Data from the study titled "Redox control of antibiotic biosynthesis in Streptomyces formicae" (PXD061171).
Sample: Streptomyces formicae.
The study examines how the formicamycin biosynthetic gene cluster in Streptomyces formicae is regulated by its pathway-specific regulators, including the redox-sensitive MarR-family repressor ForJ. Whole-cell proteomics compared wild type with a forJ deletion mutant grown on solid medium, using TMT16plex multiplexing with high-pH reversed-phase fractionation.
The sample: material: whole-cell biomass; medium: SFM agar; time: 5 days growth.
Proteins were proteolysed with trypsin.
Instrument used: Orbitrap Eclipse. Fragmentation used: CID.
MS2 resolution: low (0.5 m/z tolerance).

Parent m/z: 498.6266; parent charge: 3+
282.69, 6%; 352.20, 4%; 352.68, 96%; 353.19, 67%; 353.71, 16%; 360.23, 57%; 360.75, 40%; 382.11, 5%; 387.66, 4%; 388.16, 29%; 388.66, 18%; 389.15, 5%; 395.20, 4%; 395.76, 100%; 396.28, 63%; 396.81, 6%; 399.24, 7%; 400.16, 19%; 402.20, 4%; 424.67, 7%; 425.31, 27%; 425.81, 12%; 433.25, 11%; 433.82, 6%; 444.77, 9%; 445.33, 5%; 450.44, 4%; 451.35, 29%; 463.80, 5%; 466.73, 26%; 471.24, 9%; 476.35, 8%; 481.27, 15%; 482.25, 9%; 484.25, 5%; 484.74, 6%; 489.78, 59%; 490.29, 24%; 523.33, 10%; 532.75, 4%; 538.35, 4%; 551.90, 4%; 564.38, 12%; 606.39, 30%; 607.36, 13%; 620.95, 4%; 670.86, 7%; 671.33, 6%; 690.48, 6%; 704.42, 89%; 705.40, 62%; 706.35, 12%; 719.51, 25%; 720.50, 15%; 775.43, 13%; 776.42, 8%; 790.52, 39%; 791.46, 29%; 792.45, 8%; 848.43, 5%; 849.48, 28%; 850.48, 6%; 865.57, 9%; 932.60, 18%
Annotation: 704.42 = y6; 352.68 = y6^2+; 775.43 = y7 +A; 388.16 = y7^2+; 606.39 = b3 +[TMTpro]-TSL; 719.51 = b4 +L; 790.52 = b5 +A; 395.76 = b5^2+; 444.77 = y8^2+ or b6^2+; 720.50 = b4 iso1; 776.42 = y7 iso1
Ranking:
1. [TMTpro]-TSLLAPDVFAR [90%]
Modifications: a TMTpro tag on the N-terminus
Formula: C62[13C]7H113N15[15N]2O19
Calculated monoisotopic mass: 1492.8574 Da
Precursor mass error: +0.4 ppm
Residues whose order the peaks leave open: T1-L3, P6-R11